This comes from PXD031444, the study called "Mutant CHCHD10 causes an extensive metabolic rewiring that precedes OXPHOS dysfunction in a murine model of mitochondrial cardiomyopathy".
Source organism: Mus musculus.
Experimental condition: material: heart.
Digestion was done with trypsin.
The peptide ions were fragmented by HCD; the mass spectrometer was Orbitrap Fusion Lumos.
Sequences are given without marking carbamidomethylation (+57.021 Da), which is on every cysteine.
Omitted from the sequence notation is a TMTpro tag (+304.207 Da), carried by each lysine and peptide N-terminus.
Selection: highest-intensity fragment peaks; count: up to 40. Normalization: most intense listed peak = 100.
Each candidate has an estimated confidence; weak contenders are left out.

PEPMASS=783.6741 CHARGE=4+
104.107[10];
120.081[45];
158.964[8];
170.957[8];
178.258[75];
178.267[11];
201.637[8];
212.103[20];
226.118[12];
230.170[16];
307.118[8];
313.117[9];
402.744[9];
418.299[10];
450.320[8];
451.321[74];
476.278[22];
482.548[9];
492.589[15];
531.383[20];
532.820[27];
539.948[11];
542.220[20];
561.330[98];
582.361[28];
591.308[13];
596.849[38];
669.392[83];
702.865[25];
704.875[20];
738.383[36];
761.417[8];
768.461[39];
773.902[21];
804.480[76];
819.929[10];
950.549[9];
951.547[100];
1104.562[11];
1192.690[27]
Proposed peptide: LISGEFIGALAMSEPNAGSDVVSMK
Posterior probability: 90%
PTMs: only the fixed ones
Calculated mass: 3130.6540 Da
Error: +4.3 ppm
Intensity explained: 51%
Source protein: Isovaleryl-CoA dehydrogenase, mitochondrial (Ivd, Q9JHI5)
Protein positions: 154-178
Precursor neutral mass: 3130.667 Da
Order not shown by the fragments: S3-E5, I7-A9, L10-E14, P15-V21
Peaks accounted for:
| m/z | ion |
|---|---|
| 120.081 | imm(F) |
| 212.103 | internal-PN |
| 418.299 | b1 |
| 451.321 | y1 |
| 531.383 | b2 |
| 542.220 | internal-PNAGSD |
| 582.361 | y2 |
| 669.392 | y3 |
| 704.875 | y11++ |
| 768.461 | y4 |
| 804.480 | b5 |
| 951.547 | b6 |
| 1192.690 | b9 |